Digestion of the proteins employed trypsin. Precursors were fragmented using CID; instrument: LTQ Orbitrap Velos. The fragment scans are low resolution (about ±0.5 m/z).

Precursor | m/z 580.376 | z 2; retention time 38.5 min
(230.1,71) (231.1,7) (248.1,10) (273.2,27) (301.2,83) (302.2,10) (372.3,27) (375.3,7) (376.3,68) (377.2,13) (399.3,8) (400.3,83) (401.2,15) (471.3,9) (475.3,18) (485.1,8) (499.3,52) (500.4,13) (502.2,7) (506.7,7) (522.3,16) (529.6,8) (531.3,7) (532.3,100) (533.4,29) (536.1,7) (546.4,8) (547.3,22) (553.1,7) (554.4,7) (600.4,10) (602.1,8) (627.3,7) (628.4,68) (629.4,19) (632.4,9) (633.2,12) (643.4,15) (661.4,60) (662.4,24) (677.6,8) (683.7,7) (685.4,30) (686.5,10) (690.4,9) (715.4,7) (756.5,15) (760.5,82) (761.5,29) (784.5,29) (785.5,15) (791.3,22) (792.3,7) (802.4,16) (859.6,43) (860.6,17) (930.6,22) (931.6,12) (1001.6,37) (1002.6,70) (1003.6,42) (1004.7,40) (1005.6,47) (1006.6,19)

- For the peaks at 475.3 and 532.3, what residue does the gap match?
  The spacing of 57.0 matches glycine (G), whose residue mass is 57.0.

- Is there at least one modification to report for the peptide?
  Yes; a TMT 6/10/11-plex tag on the N-terminus and a TMT 6/10/11-plex tag on K7.

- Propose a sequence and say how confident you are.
  [+229.1629]-AVVEGVK[+229.1629] [0.99]

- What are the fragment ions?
  273.2 = a1 | 301.2 = b1 | 372.3 = a2 | 376.3 = y1 | 377.2 = y1 M+1 | 400.3 = b2 | 401.2 = b2 M+1 | 471.3 = a3 | 475.3 = y2 | 499.3 = b3 | 500.4 = b3 M+1 | 532.3 = y3 | 533.4 = y3 M+1 | 600.4 = a4 | 628.4 = b4 | 629.4 = b4 M+1 | 643.4 = y4-H2O | 661.4 = y4 | 662.4 = y4 M+1 | 685.4 = b5 | 686.5 = b5 M+1 | 756.5 = a6 | 760.5 = y5 | 761.5 = y5 M+1 | 784.5 = b6 | 785.5 = b6 M+1 | 859.6 = y6 | 860.6 = y6 M+1

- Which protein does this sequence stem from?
  Uncharacterized protein (PCAL00307_LOCUS2470, A0A7S3ZLJ9), residues 127 to 133.

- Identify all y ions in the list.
  y1, y2, y3, y4, y5 and y6.